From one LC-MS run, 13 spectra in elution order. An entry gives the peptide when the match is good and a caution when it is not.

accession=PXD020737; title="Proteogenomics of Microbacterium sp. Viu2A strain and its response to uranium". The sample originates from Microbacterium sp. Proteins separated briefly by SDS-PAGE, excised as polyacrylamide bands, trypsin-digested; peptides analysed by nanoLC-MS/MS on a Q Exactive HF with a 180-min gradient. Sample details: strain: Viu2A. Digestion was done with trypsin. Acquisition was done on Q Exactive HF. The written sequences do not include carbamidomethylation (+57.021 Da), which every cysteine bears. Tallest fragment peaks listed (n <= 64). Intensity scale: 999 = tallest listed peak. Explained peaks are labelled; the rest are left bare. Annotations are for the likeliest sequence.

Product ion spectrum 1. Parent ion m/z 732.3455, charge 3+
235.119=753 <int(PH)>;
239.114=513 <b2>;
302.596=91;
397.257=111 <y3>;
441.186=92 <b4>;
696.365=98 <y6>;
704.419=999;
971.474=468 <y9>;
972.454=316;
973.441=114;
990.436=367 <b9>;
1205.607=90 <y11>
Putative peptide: HTMAYLTGDPHSSTPSDHIK, 0.90
Molecular formula: C94H143N27O32S | Bond coverage: 6 of 19

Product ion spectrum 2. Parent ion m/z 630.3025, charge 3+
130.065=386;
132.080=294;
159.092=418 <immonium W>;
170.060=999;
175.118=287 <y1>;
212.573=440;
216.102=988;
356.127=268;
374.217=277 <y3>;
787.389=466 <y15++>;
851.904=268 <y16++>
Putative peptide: WEGYAGVAPTPDRDQAR, 0.90
Molecular formula: C82H121N25O27 | Bond coverage: 4 of 16

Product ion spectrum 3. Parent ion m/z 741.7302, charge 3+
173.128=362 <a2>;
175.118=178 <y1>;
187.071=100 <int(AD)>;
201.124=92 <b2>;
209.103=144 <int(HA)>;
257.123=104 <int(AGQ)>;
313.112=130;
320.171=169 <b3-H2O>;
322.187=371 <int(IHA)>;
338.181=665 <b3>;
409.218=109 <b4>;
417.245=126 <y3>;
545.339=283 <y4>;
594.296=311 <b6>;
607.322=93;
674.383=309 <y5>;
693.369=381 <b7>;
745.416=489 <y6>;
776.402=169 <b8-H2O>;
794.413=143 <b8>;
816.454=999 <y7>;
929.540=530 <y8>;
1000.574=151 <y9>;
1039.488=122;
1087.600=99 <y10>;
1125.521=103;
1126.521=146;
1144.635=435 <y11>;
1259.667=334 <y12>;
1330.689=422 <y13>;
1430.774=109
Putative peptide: SIHAGQVTVADGSALAAEKLER, 0.99
Molecular formula: C94H159N29O33 | Bond coverage: 18 of 21

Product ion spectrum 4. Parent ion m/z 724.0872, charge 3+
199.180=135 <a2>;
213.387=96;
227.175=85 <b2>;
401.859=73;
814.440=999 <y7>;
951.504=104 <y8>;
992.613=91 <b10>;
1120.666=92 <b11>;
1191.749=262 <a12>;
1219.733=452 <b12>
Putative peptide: LLAAGRPLSIQVHPTIEQAR, 0.90
Molecular formula: C96H164N30O27 | Bond coverage: 5 of 19

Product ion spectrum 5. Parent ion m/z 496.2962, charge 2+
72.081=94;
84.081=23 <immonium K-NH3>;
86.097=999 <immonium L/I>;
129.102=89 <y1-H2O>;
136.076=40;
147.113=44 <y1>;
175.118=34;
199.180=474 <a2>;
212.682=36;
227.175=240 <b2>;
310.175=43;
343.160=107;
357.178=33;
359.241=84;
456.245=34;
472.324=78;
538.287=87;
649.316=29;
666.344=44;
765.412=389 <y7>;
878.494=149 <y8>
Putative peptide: LLSSFPSLK, 0.90
Molecular formula: C47H78N10O13 | Bond coverage: 3 of 8

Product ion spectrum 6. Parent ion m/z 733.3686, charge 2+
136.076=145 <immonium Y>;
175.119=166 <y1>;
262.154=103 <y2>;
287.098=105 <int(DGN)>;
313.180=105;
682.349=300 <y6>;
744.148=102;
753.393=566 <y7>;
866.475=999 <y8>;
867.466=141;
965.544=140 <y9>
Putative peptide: VDGNDVLASYAVSR, 0.90
Molecular formula: C62H100N18O23 | Bond coverage: 6 of 13

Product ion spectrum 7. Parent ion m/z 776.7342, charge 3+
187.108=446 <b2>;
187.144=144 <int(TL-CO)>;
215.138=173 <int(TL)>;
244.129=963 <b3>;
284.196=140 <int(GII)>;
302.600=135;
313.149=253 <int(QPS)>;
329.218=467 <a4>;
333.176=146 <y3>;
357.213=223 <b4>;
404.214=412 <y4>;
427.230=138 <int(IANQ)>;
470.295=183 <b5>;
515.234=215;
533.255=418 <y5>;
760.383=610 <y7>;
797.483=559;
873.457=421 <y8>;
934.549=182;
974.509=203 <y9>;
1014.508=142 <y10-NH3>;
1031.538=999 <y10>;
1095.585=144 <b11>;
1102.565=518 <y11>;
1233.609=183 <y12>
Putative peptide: SVGIIANQPSQMAGTLNIEAGEK, 0.99
Molecular formula: C98H166N28O35S | Bond coverage: 13 of 22

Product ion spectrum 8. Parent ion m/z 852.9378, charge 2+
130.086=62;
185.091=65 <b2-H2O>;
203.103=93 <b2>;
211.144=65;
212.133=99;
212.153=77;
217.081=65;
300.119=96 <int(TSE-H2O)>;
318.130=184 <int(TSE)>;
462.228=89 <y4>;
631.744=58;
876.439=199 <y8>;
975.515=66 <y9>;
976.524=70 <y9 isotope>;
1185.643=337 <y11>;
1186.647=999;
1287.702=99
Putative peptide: TTSETPLVSVLDETGR, 0.90
Molecular formula: C71H121N19O29 | Bond coverage: 5 of 15

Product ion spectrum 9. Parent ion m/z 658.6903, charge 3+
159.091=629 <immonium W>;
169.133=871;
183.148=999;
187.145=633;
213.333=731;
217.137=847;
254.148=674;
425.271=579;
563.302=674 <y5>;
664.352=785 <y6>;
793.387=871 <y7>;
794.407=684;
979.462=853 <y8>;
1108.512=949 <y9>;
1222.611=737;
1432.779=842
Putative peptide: ATIGTVPILEWETPGHPR, 0.90
Molecular formula: C90H140N24O26 | Bond coverage: 5 of 17

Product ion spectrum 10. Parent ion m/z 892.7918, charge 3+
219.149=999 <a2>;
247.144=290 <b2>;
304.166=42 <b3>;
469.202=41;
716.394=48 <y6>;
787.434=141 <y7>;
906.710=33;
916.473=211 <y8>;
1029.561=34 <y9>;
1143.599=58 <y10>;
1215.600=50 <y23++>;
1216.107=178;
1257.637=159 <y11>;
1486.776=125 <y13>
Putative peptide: FVGSGGNLEETVTKNNLEAAEEIVR, 0.90
Molecular formula: C114H186N32O42 | Bond coverage: 9 of 24

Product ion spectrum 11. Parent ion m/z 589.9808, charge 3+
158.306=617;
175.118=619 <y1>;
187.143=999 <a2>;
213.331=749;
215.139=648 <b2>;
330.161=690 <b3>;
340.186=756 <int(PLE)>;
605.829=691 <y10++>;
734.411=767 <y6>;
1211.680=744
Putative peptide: ITDLDPLEHGLIFER, 0.90
Molecular formula: C80H126N20O25 | Bond coverage: 5 of 14

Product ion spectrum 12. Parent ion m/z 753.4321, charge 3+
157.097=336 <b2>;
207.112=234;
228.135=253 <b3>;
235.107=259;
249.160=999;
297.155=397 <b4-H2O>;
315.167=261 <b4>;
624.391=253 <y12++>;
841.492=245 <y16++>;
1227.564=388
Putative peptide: VGASVYYEAAAAGAIPIIRPLR, 0.60

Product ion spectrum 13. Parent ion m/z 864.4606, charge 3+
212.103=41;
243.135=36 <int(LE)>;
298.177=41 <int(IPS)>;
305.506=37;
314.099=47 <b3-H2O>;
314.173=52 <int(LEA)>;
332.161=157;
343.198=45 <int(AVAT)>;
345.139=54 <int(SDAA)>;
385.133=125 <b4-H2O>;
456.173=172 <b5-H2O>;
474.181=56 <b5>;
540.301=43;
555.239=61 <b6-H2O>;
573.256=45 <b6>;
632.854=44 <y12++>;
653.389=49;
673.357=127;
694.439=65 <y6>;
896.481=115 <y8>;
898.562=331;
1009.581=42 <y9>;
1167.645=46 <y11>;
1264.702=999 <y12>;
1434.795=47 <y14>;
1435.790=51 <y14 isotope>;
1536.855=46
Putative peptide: ESDAAVLEAVATGIPSALSDLGHLVR, 0.90
Molecular formula: C112H187N31O39 | Bond coverage: 8 of 25